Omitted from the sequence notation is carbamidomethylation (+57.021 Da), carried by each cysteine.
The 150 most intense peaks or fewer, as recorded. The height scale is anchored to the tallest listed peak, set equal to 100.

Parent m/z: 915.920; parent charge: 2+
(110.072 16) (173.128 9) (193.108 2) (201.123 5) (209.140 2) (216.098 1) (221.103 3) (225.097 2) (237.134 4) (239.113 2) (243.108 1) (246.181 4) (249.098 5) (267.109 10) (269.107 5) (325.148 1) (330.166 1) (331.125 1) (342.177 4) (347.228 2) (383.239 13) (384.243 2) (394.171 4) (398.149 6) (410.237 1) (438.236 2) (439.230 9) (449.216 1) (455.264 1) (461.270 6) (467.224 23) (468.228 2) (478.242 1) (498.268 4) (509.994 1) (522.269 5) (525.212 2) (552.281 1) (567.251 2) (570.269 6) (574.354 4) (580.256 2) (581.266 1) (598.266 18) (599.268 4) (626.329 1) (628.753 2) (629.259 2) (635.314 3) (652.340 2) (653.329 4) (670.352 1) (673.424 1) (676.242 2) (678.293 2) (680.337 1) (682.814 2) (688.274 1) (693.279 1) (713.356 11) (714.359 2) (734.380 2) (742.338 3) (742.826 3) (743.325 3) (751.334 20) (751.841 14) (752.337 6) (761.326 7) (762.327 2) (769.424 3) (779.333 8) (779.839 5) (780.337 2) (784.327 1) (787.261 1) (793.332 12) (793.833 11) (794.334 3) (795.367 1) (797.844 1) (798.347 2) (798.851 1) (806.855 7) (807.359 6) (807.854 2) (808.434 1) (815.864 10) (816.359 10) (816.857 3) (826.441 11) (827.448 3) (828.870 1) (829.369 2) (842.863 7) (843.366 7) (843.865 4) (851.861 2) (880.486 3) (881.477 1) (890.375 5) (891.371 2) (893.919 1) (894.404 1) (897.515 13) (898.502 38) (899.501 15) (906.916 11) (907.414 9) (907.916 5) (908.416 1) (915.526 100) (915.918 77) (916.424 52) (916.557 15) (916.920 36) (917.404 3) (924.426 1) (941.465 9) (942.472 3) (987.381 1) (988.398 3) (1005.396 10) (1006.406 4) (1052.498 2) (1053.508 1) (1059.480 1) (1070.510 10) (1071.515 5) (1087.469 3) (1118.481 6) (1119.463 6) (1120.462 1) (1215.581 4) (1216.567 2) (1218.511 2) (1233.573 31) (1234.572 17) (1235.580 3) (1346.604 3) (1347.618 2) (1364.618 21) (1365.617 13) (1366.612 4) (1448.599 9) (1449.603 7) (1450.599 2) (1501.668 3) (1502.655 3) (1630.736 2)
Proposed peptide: TVEHMYEDISQDHVK
Match confidence: 0.99
Other candidates: nothing close
Modifications: none
Chemical formula: C78H119N21O28S
Bond coverage: 13 of 14
From protein: Ubiquitin-like-conjugating enzyme ATG3 (ATG3, Q9NT62)
Residues: 228-242
Taxon: Homo sapiens
Precursor neutral mass: 1829.825 Da
Order taken from the database: T1-V2
Labelled peaks: 110.072 Imm-H, 173.128 a2, 201.123 b2, 209.140 int HV-CO, 216.098 int SQ, 237.134 int HV, 239.113 int EH-CO, 246.181 y2, 249.098 int EH-H2O, 267.109 int EH, 269.107 int HM, 330.166 b3, 331.125 int SQD, 383.239 y3, 384.243 y3 isotope, 398.149 int EHM, 439.230 a4, 449.216 b4-H2O, 467.224 b4, 468.228 b4 isotope, 498.268 y4, 570.269 a5, 580.256 b5-H2O, 598.266 b5, 599.268 b5 isotope, 626.329 y5, 682.814 y11++, 713.356 y6, 714.359 y6 isotope, 742.338 y12-H2O++, 742.826 y12-NH3++, 743.325 y12-NH3++ isotope, 751.334 y12++, 751.841 y12++ isotope, 752.337 y12++ 2nd isotope, 761.326 b6, 762.327 b6 isotope, 784.327 b13-H2O++, 793.332 b13++, 793.833 b13++ isotope, 794.334 b13++ 2nd isotope, 806.855 y13-H2O++, 807.359 y13-H2O++ isotope, 807.854 y13-H2O++ 2nd isotope, 808.434 y7-H2O, 815.864 y13++, 816.359 y13++ isotope, 816.857 y13++ 2nd isotope, 826.441 y7, 827.448 y7 isotope, 842.863 b14++, 843.366 b14++ isotope, 843.865 b14++ 2nd isotope, 890.375 b7, 891.371 b7 isotope, 906.916 prec-H2O++, 907.414 prec-H2O++ isotope, 907.916 prec-H2O++ 2nd isotope, 908.416 prec-H2O++ 3rd isotope, 915.918 prec++, 916.424 prec++ isotope, 916.920 prec++ 2nd isotope, 941.465 y8, 942.472 y8 isotope, 987.381 b8-H2O, 1005.396 b8, 1006.406 b8 isotope, 1052.498 y9-H2O, 1053.508 y9-H2O isotope, 1070.510 y9, 1071.515 y9 isotope, 1118.481 b9, 1233.573 y10, 1234.572 y10 isotope, 1235.580 y10 2nd isotope, 1346.604 y11-H2O, 1347.618 y11-H2O isotope, 1364.618 y11, 1365.617 y11 isotope, 1366.612 y11 2nd isotope, 1448.599 b12, 1449.603 b12 isotope, 1450.599 b12 2nd isotope, 1501.668 y12

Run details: Species sampled: Homo sapiens. Tandem mass spectra were obtained by HCD.